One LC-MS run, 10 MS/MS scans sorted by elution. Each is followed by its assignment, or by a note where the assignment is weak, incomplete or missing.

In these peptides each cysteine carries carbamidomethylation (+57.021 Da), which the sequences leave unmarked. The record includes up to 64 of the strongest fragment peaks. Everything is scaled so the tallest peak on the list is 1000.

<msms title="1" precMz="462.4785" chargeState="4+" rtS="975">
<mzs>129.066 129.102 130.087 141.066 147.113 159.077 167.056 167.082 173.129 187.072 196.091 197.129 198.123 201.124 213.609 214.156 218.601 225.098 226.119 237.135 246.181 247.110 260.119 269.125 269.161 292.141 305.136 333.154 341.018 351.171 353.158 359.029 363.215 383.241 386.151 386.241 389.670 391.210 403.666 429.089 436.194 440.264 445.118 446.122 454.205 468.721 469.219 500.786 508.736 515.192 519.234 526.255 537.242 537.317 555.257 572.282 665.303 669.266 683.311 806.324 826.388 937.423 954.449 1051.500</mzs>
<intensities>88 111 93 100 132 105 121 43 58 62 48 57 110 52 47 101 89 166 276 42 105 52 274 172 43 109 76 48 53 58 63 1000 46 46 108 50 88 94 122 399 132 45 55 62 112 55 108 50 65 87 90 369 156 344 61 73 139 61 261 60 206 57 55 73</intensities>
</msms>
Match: HSQTTQIPQCEPGHVK (99%)
Theoretical neutral mass: 1845.8792 Da
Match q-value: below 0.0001
Observed mass: 1845.885 Da
Assignments:
y1-H2O 129.102
y1-NH3 130.087
y1 147.113
PQ-CO internal 198.123
b4-H2O++ 218.601
b2 225.098
PQ internal 226.119
HV internal 237.135
y2 246.181
b5-H2O++ 269.125
y5++ 269.161
PGH internal 292.141
b6-H2O++ 333.154
y9+++ 351.171
b3 353.158
y3 383.241
PQC internal 386.151
PGHV internal 391.210
b4-H2O 436.194
y4 440.264
b4 454.205
y8-H2O++ 468.721
y8-NH3++ 469.219
PQCE internal 515.192
y9++ 526.255
b5-H2O 537.242
y5 537.317
b5 555.257
b6-H2O 665.303
PQCEPG internal 669.266
b6 683.311
y7 826.388
y8-NH3 937.423
y8 954.449
y9 1051.500

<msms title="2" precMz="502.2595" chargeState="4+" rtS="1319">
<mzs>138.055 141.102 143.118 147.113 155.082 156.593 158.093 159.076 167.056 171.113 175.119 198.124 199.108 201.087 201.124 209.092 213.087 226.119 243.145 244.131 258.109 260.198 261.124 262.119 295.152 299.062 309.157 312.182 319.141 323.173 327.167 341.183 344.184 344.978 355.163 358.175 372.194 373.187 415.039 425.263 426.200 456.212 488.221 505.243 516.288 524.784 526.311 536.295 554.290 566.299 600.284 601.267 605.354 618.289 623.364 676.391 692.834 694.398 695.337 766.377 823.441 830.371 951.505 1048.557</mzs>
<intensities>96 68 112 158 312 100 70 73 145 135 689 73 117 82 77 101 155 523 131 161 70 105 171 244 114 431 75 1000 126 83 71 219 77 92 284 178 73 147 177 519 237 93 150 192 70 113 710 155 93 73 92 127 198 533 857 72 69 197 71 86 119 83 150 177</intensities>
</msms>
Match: [+42.0106]-AFNKDPDKPGAEAPTIHR (99%)
Theoretical neutral mass: 2005.0017 Da
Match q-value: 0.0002
Observed mass: 2005.009 Da
Assignments:
PG internal 155.082
y2++ 156.593
y1-NH3 158.093
PT-CO internal 171.113
y1 175.119
PT internal 199.108
AE internal 201.087
DP internal 213.087
PGA internal 226.119
NK internal 243.145
KD internal 244.131
GAE internal 258.109
b2 261.124
FN internal 262.119
y2-NH3 295.152
y2 312.182
KDP internal 341.183
PGAE internal 355.163
b6++ 358.175
y3 425.263
PGAEA internal 426.200
KDPD internal 456.212
FNKD internal 505.243
y10++ 524.784
y4 526.311
PDKPGA internal 566.299
b5-H2O 600.284
b5-NH3 601.267
y5-H2O 605.354
b5 618.289
y5 623.364
y6-H2O 676.391
y6 694.398
y7 823.441
b7 830.371
y9 951.505
y10 1048.557

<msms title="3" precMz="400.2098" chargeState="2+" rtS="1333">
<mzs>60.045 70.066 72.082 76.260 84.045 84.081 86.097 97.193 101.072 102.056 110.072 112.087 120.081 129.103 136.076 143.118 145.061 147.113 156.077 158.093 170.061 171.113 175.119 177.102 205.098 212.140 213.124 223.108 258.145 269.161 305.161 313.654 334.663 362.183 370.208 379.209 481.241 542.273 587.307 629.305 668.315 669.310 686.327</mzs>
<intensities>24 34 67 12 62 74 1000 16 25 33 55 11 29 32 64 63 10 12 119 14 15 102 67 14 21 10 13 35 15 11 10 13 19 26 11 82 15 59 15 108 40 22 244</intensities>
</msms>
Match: LGSYGFR (99%)
Theoretical neutral mass: 798.4024 Da
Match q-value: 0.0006
Observed mass: 798.405 Da
Assignments:
Imm-S 60.045
Imm-L/I 86.097
Imm-R-NH3 112.087
Imm-F 120.081
Imm-Y 136.076
a2 143.118
GS internal 145.061
y1-NH3 158.093
b2 171.113
y1 175.119
GF-CO internal 177.102
GF internal 205.098
b3 258.145
y2-NH3 305.161
y6-H2O++ 334.663
y3-NH3 362.183
y3 379.209
y4 542.273
y5 629.305
y6-H2O 668.315
y6 686.327

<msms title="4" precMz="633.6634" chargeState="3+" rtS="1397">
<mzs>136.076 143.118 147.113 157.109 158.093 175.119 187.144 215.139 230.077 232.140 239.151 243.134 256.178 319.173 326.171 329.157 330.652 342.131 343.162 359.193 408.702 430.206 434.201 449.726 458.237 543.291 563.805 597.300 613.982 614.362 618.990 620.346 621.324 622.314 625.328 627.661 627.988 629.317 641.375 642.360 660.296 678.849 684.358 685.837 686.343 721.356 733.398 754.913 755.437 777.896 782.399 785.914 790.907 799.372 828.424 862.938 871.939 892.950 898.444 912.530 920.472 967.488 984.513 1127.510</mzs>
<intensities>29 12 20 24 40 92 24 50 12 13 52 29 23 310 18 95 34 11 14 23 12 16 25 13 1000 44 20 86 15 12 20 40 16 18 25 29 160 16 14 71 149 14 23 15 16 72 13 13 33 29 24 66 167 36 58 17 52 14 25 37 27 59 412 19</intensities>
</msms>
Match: RGDTLVLNDVRPEDSGR (99%)
Theoretical neutral mass: 1897.9606 Da
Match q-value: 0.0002
Observed mass: 1897.968 Da
Assignments:
y1-H2O 157.109
y1-NH3 158.093
y1 175.119
TL-CO internal 187.144
TL internal 215.139
ND internal 230.077
y2 232.140
VR internal 256.178
y3 319.173
b3 329.157
y6++ 330.652
PED internal 342.131
LND internal 343.162
y7++ 408.702
b4 430.206
y4 434.201
y8-NH3++ 449.726
y8++ 458.237
b5 543.291
a6 614.362
b11++ 620.346
b6-NH3 625.328
prec-H2O+++ 627.661
prec-NH3+++ 627.988
y11++ 629.317
b6 642.360
y6 660.296
y12++ 678.849
b13++ 733.398
b7 755.437
b14-NH3++ 782.399
y14++ 785.914
b14++ 790.907
y7-NH3 799.372
b16++ 862.938
y16++ 871.939
y8-NH3 898.444
b9-NH3 967.488
b9 984.513
y10-NH3 1127.510

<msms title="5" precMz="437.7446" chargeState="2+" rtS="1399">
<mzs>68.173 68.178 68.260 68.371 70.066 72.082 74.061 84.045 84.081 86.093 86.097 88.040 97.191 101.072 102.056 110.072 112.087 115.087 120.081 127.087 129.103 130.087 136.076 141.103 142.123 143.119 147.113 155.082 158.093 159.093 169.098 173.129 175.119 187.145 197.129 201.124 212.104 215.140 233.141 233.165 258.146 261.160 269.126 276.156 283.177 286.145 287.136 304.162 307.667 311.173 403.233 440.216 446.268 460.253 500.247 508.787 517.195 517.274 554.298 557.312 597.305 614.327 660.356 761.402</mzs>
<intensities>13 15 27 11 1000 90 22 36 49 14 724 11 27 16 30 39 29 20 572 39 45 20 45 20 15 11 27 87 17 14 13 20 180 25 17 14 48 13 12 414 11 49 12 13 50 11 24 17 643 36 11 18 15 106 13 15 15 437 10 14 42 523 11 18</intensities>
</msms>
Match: LFPGGVER (99%)
Theoretical neutral mass: 873.4709 Da
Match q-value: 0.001
Observed mass: 873.475 Da
Assignments:
Imm-P 70.066
Imm-V 72.082
Imm-E-H2O 84.045
Imm-L/I 86.097
Imm-E 102.056
Imm-R-NH3 112.087
Imm-F 120.081
PG-CO internal 127.087
PG internal 155.082
y1-NH3 158.093
y1 175.119
PGG internal 212.104
a2 233.165
b2 261.160
y2-NH3 287.136
y2 304.162
y6++ 307.667
PGGV internal 311.173
y3 403.233
PGGVE internal 440.216
y4 460.253
y5-NH3 500.247
y5 517.274
y6-NH3 597.305
y6 614.327
y7 761.402

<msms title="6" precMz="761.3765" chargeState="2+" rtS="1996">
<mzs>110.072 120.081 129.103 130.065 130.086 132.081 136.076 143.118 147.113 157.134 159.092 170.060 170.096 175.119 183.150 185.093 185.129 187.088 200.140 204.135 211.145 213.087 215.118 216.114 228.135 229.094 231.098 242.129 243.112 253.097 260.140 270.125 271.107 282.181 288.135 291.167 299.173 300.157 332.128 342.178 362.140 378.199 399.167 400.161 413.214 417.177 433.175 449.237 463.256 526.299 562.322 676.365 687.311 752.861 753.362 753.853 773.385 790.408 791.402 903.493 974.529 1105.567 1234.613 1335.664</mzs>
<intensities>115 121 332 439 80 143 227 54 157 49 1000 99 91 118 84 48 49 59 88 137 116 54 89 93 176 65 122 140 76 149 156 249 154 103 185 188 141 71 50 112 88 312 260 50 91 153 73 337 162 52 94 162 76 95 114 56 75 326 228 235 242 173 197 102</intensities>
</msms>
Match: WTEMAINNIASSGK (99%)
Theoretical neutral mass: 1520.7293 Da
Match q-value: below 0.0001
Observed mass: 1520.738 Da
Assignments:
y1-H2O 129.103
y1-NH3 130.086
y1 147.113
AI-CO internal 157.134
Imm-W 159.092
AI internal 185.129
IN-CO internal 200.140
y2 204.135
TE-H2O internal 213.087
IN internal 228.135
NN internal 229.094
TE internal 231.098
a2 260.140
b2-H2O 270.125
b2 288.135
y3 291.167
AIN internal 299.173
EMA internal 332.128
INN internal 342.178
TEM internal 362.140
y4 378.199
b3-H2O 399.167
AINN internal 413.214
b3 417.177
TEMA internal 433.175
y5 449.237
y6 562.322
y7 676.365
prec-NH3++ 752.861
prec-NH3++ iso1 753.362
y8-NH3 773.385
y8 790.408
y9 903.493
y10 974.529
y11 1105.567
y12 1234.613
y13 1335.664

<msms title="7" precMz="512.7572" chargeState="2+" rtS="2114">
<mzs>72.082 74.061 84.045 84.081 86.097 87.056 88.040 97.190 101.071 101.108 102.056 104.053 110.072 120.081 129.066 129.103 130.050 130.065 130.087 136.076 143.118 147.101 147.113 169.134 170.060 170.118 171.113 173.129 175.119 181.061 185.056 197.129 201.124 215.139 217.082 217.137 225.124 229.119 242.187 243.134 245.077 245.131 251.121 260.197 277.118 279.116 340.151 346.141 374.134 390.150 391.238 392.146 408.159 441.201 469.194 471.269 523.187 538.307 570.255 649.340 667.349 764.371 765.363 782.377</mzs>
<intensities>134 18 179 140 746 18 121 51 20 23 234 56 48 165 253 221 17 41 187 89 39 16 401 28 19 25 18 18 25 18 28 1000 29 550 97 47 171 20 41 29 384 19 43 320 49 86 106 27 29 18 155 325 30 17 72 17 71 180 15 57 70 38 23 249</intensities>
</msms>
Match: EIDEFMLK (99%)
Theoretical neutral mass: 1023.4947 Da
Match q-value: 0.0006
Observed mass: 1023.500 Da
Assignments:
Imm-E-H2O 84.045
Imm-K-NH3 84.081
Imm-L/I 86.097
Imm-D 88.040
Imm-K 101.108
a1 102.056
Imm-M 104.053
Imm-F 120.081
y1-H2O 129.103
y1-NH3 130.087
y1 147.113
ID-CO internal 201.124
a2 215.139
DE-CO internal 217.082
ML-CO internal 217.137
b2-H2O 225.124
ID internal 229.119
y2-H2O 242.187
b2 243.134
DE internal 245.077
ML internal 245.131
FM-CO internal 251.121
y2 260.197
EF internal 277.118
FM internal 279.116
b3-H2O 340.151
DEF-H2O internal 374.134
EFM-H2O internal 390.150
y3 391.238
DEF internal 392.146
EFM internal 408.159
b4-H2O 469.194
DEFM internal 523.187
y4 538.307
y5-H2O 649.340
y5 667.349
y6-H2O 764.371
y6 782.377

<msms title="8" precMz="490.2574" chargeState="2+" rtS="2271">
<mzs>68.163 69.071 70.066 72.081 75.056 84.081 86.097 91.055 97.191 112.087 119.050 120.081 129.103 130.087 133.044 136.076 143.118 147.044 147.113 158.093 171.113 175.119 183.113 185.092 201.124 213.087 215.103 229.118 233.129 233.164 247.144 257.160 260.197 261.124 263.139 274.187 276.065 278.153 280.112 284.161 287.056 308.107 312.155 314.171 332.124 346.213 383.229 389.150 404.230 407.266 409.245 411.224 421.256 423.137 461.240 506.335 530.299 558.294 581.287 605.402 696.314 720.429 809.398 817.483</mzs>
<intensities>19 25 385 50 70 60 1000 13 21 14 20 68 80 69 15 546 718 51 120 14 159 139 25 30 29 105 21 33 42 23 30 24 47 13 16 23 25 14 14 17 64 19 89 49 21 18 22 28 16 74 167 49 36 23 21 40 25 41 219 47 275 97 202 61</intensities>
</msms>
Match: GIIDCFVR (99%)
Theoretical neutral mass: 978.4957 Da
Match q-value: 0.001
Observed mass: 978.500 Da
Assignments:
Imm-V 72.081
Imm-L/I 86.097
Imm-R-NH3 112.087
Imm-F 120.081
Imm-C(cam) 133.044
a2 143.118
y1-NH3 158.093
b2 171.113
y1 175.119
ID-CO internal 201.124
ID internal 229.118
FV internal 247.144
y2-NH3 257.160
y2 274.187
DC internal 276.065
CF-CO internal 280.112
CF internal 308.107
IDC internal 389.150
y3-NH3 404.230
y3 421.256
DCF internal 423.137
y4 581.287
y5 696.314
y6 809.398
Probable co-eluting peptide: YPDVVFLK (2+, m/z 490.78): y1 147.113, y2 260.197, b2 261.124, y3 407.266, y4 506.335, y5 605.402, y6 720.429, y7 817.483

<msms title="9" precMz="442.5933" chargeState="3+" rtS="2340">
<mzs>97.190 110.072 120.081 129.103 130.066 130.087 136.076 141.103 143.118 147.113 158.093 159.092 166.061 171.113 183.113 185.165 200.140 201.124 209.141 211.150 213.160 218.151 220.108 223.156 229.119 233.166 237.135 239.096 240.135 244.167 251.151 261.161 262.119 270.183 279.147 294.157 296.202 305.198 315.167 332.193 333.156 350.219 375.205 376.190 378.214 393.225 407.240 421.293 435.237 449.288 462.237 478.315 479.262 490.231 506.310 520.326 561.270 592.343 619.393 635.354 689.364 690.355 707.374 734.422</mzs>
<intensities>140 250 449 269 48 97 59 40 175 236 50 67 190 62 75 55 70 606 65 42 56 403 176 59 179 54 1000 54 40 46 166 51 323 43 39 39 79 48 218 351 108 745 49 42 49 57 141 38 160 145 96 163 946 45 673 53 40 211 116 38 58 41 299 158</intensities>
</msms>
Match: VHLVGIDIFNAK (99%)
Theoretical neutral mass: 1324.7503 Da
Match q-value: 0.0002
Observed mass: 1324.758 Da
Assignments:
Imm-H 110.072
Imm-F 120.081
y1-H2O 129.103
y1-NH3 130.087
GI-CO internal 143.118
y1 147.113
GI internal 171.113
LV-CO internal 185.165
y2-H2O 200.140
y2-NH3 201.124
a2 209.141
LV internal 213.160
y2 218.151
HL-CO internal 223.156
ID internal 229.119
IF-CO internal 233.166
b2 237.135
y4++ 240.135
HL internal 251.151
IF internal 261.161
FN internal 262.119
LVG internal 270.183
y3-NH3 315.167
y3 332.193
FNA internal 333.156
b3 350.219
IFN internal 375.205
DIF internal 376.190
HLVG internal 407.240
a4 421.293
b4 449.288
y4-NH3 462.237
a5 478.315
y4 479.262
DIFN internal 490.231
b5 506.310
y5 592.343
b6 619.393
y6-H2O 689.364
y6 707.374
b7 734.422

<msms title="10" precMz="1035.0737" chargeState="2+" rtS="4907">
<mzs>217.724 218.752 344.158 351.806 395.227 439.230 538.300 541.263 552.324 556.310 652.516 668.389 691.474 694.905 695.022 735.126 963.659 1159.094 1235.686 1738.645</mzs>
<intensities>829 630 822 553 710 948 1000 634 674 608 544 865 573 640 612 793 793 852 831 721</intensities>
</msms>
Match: GTGGALVLVLYDEIKNFLF (60%)
Observed mass: 2068.133 Da
Assignments:
b5 344.158
b6-H2O 439.230
b7-H2O 538.300
b7 556.310
y5 668.389

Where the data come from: Proteins were digested with trypsin. Acquisition instrument: Q Exactive HF.